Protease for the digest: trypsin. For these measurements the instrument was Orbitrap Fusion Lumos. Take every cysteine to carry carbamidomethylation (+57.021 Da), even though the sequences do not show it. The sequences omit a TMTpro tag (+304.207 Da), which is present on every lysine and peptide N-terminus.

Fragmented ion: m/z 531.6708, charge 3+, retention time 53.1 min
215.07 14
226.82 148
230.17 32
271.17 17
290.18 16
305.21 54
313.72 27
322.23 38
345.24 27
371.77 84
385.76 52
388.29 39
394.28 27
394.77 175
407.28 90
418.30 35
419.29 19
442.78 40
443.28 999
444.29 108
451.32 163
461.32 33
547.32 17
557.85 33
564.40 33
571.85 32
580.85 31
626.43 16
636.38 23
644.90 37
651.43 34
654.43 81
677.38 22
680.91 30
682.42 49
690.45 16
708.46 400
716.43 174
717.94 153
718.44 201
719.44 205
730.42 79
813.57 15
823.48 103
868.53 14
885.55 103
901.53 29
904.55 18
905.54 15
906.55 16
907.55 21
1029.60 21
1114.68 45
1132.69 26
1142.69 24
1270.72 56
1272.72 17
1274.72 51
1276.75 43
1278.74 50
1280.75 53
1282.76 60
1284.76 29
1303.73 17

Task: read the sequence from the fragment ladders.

The precursor appears at m/z 531.6708 with charge 3+; its neutral mass is 1591.991 Da.

y series (read from the C-terminus; start 19.018, water plus a proton):
y1 451.32: +432.30 = K(+304.21)
y2 564.40: +113.08 = L/I
y3 651.43: +87.03 = S
y4 708.46: +57.03 = G
y5 823.48: +115.02 = a mass that would fit D
y? 1132.69: +309.21 = a stretch that the mass alone does not identify
From the final y ion to the full peptide (MH+): 460.31 = R with the terminal +304.21

Take a proton (1.007) as the start and read the b series from the N-terminus:
b1 461.32: +460.31 = R with the terminal +304.21
b? 885.55: +424.23 = a stretch that the mass alone does not identify
b? 1029.60: +144.05 = possibly G + S
b? 1142.69: +113.09 = L/I
Delta (MH+ - H2O - last b): 432.30 = K(+304.21)

What the steps support is R[309.21][115.02]GSLK; they leave the rest open. Any L could be I.

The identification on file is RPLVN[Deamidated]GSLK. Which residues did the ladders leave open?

309.21 Da is PLV, whose residues add up to 309.205.
115.02 Da is N[Deamidated], whose residues add up to 115.027.
The peptide's calculated mass is 1591.991 Da.

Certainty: 99%
Peak identities: 271.17: b2-NH3^2+, 305.21: whole tag, 385.76: b4^2+, 443.28: b5^2+, 451.32: y1, 461.32: b1, 557.85: y8-H2O^2+, 564.40: y2, 571.85: b8^2+, 651.43: y3, 654.43: b3-NH3, 690.45: y4-H2O, 708.46: y4, 823.48: y5, 885.55: b5, 1029.60: b7, 1114.68: y8-H2O, 1132.69: y8, 1142.69: b8